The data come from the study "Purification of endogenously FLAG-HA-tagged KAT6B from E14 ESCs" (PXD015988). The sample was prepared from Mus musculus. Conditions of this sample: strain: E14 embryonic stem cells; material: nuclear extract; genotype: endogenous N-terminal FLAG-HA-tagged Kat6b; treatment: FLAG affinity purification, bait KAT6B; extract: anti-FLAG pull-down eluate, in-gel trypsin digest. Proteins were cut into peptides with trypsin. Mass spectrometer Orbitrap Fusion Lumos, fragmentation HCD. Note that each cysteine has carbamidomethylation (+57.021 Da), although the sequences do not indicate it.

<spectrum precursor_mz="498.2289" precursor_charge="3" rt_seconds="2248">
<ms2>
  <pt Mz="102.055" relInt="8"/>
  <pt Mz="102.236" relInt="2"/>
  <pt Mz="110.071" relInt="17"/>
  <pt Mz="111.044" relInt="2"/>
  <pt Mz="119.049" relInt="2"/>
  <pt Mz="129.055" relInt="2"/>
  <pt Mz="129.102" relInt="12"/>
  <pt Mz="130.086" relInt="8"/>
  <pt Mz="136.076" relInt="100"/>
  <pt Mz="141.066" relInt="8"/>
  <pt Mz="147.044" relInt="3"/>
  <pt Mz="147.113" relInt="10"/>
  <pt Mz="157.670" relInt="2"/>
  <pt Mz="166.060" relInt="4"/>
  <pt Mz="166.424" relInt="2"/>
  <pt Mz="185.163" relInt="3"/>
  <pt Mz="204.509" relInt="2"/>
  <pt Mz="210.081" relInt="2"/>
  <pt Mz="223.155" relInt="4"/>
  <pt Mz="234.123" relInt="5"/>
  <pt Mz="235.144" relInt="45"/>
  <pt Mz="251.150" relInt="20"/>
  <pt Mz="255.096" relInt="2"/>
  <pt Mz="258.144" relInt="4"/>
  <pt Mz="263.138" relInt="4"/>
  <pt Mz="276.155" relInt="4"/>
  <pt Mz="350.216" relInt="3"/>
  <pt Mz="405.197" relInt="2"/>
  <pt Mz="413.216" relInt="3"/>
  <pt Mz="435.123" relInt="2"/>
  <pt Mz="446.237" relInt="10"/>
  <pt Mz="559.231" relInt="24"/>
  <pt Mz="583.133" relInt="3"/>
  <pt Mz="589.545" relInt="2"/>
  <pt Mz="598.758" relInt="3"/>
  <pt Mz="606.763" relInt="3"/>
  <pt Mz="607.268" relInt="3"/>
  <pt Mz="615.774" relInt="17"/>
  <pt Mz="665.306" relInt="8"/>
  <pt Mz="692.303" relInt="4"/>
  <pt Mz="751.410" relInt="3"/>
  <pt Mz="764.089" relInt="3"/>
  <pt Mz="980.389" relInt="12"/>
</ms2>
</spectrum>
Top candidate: YVLHCQGTEEEK, probability 0.99
Modifications: only the fixed ones
Elemental formula: C63H97N17O23S
Source protein: Eukaryotic peptide chain release factor subunit 1 (Etf1, Q8BWY3)
Neutral mass: 1491.665 Da
Ion assignments: 147.11 -> y1, 276.16 -> y2, 405.20 -> y3, 692.30 -> y6, 980.39 -> y8, 559.23 -> y9++, 615.77 -> y10++, 665.31 -> y11++, 263.14 -> b2, 129.10 -> y1-H2O, 130.09 -> y1-NH3, 258.14 -> y2-H2O, 606.76 -> y10-H2O++, 235.14 -> a2, 223.16 -> internal-LH-CO, 251.15 -> internal-LH, 350.22 -> internal-VLH, 102.06 -> immonium E, 110.07 -> immonium H, 136.08 -> immonium Y, 607.27 -> y10-H2O++ M+1